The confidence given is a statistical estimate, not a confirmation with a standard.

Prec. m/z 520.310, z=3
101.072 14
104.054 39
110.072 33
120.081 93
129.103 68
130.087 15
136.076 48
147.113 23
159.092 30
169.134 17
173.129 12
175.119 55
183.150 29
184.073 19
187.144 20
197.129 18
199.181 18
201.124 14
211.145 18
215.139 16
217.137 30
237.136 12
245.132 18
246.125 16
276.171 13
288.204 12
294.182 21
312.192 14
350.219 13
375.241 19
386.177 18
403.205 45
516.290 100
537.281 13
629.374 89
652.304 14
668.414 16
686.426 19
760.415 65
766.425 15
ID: FKVPITIMLINNR (99%)
Mods: none | Matched intensity: 66% | Bonds covered: 8 of 12 | Residues whose order the peaks leave open: F1-K2, P4-T6
Marked peaks:
101.072 14 ?
104.054 39 immonium M
110.072 33 ?
120.081 93 immonium F
129.103 68 ?
130.087 15 ?
136.076 48 ?
147.113 23 ?
159.092 30 ?
169.134 17 VP-CO internal
173.129 12 ?
175.119 55 y1
183.150 29 PI-CO internal
184.073 19 ?
187.144 20 IT-CO internal
197.129 18 VP internal
199.181 18 ?
201.124 14 ?
211.145 18 PI internal
215.139 16 IT internal
217.137 30 IM-CO internal
237.136 12 ?
245.132 18 IM internal
246.125 16 ?
276.171 13 b2
288.204 12 ?
294.182 21 PIT-H2O internal
312.192 14 PIT internal
350.219 13 ?
375.241 19 b3
386.177 18 y3-NH3
403.205 45 y3
516.290 100 y4
537.281 13 ?
629.374 89 y5
652.304 14 ?
668.414 16 b6-H2O
686.426 19 b6
760.415 65 y6
766.425 15 ?

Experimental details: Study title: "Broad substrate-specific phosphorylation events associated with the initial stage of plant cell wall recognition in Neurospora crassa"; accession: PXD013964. Origin (species): Neurospora crassa. Experimental condition: strain: FGSC 2489; genotype: wild type; medium: Vogel's salts, pre-grown on 2% sucrose; treatment: D-galacturonic acid + L-rhamnose; dose: 1 mM each; time: 2 minute. Digest: trypsin. The data come from Q Exactive.